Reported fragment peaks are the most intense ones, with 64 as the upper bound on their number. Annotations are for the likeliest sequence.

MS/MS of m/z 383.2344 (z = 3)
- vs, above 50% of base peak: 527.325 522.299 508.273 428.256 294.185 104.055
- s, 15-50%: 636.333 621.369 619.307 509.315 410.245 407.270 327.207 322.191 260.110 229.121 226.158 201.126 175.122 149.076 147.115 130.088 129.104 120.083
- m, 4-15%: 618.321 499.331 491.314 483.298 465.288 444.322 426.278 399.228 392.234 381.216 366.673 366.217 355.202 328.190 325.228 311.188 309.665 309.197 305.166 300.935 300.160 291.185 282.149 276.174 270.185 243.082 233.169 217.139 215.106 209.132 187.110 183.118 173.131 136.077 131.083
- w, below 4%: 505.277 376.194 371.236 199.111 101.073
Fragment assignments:
522.299,y(4)
527.325,b(5)
294.185,y(2)
428.256,b(4)
621.369,y(5)
147.115,y(1)
120.083,Imm-F
129.104,y(1)-H2O
226.158,b(2)
410.245,b(4)-H2O
407.270,y(3)
201.126,TV internal
509.315,b(5)-H2O
229.121,DI internal
130.088,y(1)-NH3
327.207,b(3)
328.190,VDI internal
282.149,PTT-H2O internal
215.106,VD internal
276.174,y(2)-H2O
300.160,PTT internal
399.228,PTTV internal
499.331,a(5)
309.197,b(3)-H2O
209.132,b(2)-NH3
173.131,TV-CO internal
311.188,y(5)++
187.110,VD-CO internal
505.277,y(4)-NH3
199.111,PT internal
376.194,DIF internal
Top candidate: KPTTVVDIFK
Posterior probability: 99%
PTMs: none | Elemental formula: C54H90N12O15 | Intensity explained: 64% | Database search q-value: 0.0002 | Source protein: phosphoenolpyruvate--glycerone phosphotransferase (dhaL, A0AAW9K7H3) | Location: 55-64 | Organism: Carnobacterium maltaromaticum | Precursor neutral mass: 1146.681 Da

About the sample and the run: Recorded for this sample: material: bacterial cells; medium: meat simulation medium; time: exponential growth phase. Enzyme: trypsin. Instrument: Q Exactive HF-X; fragmentation: HCD.